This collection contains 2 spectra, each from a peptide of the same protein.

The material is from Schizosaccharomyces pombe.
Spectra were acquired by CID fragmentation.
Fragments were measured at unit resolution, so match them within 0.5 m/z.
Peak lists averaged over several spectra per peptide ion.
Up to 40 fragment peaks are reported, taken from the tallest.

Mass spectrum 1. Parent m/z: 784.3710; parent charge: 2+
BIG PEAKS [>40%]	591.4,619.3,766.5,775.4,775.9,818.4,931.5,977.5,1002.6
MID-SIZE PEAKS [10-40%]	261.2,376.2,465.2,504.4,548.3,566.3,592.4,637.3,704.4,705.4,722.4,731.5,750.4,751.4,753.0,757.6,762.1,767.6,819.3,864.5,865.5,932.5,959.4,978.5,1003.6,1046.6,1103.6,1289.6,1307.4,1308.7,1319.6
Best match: Q[-17.0265]HTDTALNISQDNK
How sure: 99%
Matched peaks: 775.4 (precursor-H2O(2+)), 591.4 (y5), 977.5 (b9), 818.4 (y7), 619.3 (b6-H2O), 931.5 (y8), 1002.6 (y9), 864.5 (b8), 637.3 (b6), 978.5 (b9 13C), 750.4 (b7), 704.4 (y6), 548.3 (b5-H2O), 819.3 (y7 13C), 932.5 (y8 13C), 1103.6 (y10), 1289.6 (b12-H2O), 465.2 (b4), 751.4 (b7 13C), 566.3 (b5), 722.4 (a7), 1319.6 (y12), 959.4 (b9-H2O), 261.2 (y2), 1003.6 (y9 13C), 1046.6 (b10-H2O), 504.4 (y4), 592.4 (y5 13C), 865.5 (b8 13C), 376.2 (y3), 705.4 (y6 13C)

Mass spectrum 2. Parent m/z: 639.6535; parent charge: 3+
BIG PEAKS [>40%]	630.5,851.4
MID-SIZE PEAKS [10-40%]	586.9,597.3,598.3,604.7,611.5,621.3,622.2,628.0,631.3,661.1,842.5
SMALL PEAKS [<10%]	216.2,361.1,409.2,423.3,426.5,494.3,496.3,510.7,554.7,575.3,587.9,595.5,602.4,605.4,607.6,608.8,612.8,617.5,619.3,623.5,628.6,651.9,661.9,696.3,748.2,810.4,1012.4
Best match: SKPTSHAPVSDNVSSTFR
How sure: 99%
Matched peaks: 851.4 (y16(2+)), 621.3 (b6-NH3), 597.3 (y5), 661.1 (b13(2+)), 604.7 (y11(2+) or y17-H2O(3+)), 842.5 (y16-H2O(2+)), 598.3 (y5 13C), 611.5 (b12(2+)), 651.9 (b13-H2O(2+)), 810.4 (y7), 423.3 (y3), 696.3 (y6), 602.4 (b12-H2O(2+)), 1012.4 (y9), 748.2 (b15(2+)), 216.2 (b2)

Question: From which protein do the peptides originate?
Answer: RNA polymerase II degradation factor 1 (def1, O43024).

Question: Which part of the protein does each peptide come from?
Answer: QHTDTALNISQDNK (22-35), SKPTSHAPVSDNVSSTFR (136-153).

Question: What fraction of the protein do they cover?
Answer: covered=32; length=963 residues; coverage=3%